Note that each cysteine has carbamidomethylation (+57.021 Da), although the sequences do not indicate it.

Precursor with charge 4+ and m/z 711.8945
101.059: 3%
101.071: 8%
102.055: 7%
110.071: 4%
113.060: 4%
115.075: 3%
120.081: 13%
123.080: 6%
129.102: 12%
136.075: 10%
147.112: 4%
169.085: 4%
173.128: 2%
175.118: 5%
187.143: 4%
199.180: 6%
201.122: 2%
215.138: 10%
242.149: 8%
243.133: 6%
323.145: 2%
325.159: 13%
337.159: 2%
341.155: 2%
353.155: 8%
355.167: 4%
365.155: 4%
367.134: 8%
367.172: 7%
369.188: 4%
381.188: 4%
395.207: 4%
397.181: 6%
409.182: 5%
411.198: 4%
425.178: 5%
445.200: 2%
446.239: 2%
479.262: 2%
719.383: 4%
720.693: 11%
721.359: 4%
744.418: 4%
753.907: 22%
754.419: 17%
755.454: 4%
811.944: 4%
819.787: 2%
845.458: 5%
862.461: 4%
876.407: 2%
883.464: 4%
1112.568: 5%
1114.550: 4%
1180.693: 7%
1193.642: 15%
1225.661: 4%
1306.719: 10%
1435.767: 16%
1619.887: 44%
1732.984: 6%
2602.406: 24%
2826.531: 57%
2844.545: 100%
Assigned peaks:
101.07  immonium Q
102.06  a1
110.07  immonium H
175.12  y1
215.14  a2
243.13  b2
479.26  y12+++
744.42  y19+++
753.91  y13++
1112.57  b9
1193.64  y10
1225.66  b10
1306.72  y11
1435.77  y12
1619.89  y14
1732.98  y15
2602.41  y22
2844.55  precursor
Candidate: EIEELKQELILAEIHNGVEQVRVR
Conf.: probable
Alternative assignments: none in contention
PTMs: none | Precursor mass error: -0.6 ppm | Matched intensity: 50% | Source protein: Aminoacyl tRNA synthase complex-interacting multifunctional protein 1 (Aimp1, P31230) | Residues: 58-81 | Taxon: Mus musculus | Order not shown by the fragments: E1-I2, E3-L5, K6-L9, H15-V23

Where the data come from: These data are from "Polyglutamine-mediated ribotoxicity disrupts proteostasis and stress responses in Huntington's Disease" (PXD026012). Organisms in this study: Homo sapiens and Mus musculus. Recorded for this sample: method: HCD, Orbitrap MS/MS peak list (MaxQuant). For digestion, trypsin was used. Fragment peaks have been charge-reduced to 1+ wherever their charge could be determined.